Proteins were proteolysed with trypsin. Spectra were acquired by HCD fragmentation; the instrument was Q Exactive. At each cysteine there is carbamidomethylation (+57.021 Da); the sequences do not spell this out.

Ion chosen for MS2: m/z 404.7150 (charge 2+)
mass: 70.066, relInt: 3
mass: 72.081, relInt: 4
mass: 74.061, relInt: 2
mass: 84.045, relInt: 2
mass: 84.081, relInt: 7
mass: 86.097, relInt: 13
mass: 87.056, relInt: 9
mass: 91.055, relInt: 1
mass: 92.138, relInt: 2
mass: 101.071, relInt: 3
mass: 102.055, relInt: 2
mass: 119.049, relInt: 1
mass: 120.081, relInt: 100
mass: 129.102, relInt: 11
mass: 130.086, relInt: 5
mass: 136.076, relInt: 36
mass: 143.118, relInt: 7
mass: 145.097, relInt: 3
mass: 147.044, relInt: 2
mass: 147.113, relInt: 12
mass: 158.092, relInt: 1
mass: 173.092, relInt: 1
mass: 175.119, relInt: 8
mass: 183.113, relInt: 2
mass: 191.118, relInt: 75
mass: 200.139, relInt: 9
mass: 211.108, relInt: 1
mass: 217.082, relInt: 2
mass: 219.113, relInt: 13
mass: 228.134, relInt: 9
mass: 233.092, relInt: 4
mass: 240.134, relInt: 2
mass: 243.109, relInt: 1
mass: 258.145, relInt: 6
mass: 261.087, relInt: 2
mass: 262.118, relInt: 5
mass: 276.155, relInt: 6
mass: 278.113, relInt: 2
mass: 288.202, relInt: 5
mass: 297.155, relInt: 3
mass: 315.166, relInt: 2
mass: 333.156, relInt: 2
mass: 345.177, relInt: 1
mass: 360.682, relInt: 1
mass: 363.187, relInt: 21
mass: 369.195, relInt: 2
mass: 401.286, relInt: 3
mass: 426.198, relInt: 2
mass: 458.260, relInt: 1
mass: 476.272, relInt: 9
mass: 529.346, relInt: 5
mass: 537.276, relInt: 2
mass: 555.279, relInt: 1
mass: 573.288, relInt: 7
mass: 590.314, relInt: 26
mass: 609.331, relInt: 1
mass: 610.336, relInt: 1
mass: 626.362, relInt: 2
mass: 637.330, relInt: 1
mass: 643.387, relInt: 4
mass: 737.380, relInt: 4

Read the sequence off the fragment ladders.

Precursor record: m/z 404.7150 | charge 2+ | neutral mass 807.415 Da.

From a start of water plus a proton (19.018), the y ions read from the C-terminal end:
y1 147.113: +128.095 = K
y2 276.155: +129.042 = E
y3 363.187: +87.032 = S
y4 476.272: +113.085 = L/I
y5 590.314: +114.042 = N
y6 737.380: +147.066 = F
From: last y ion; to: whole peptide (MH+); difference: 71.04 = A

b series from the N-terminal end, starting value H+ (1.007):
b2 219.113: +218.106 = possibly A + F (order not shown)
b3 333.156: +114.043 = N

Matched to AFNLSEK, 807.413 Da calc. Note that the steps do not separate L from I.

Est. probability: 99%
Explained peaks: 147.113 [y1] | 276.155 [y2] | 363.187 [y3] | 476.272 [y4] | 590.314 [y5] | 737.380 [y6] | 369.195 [y6^2] | 219.113 [b2] | 333.156 [b3] | 129.102 [y1-H2O] | 130.086 [y1-NH3] | 258.145 [y2-H2O] | 345.177 [y3-H2O] | 458.260 [y4-H2O] | 573.288 [y5-NH3] | 360.682 [y6-NH3^2] | 191.118 [a2] | 200.139 [internal-NL-CO] | 217.082 [internal-SE] | 228.134 [internal-NL] | 262.118 [internal-FN] | 297.155 [internal-NLS-H2O] | 315.166 [internal-NLS] | 84.045 [imm(E-H2O)] | 84.081 [imm(K-NH3)] | 86.097 [imm(L/I)] | 87.056 [imm(N)] | 102.055 [imm(E)] | 120.081 [imm(F)]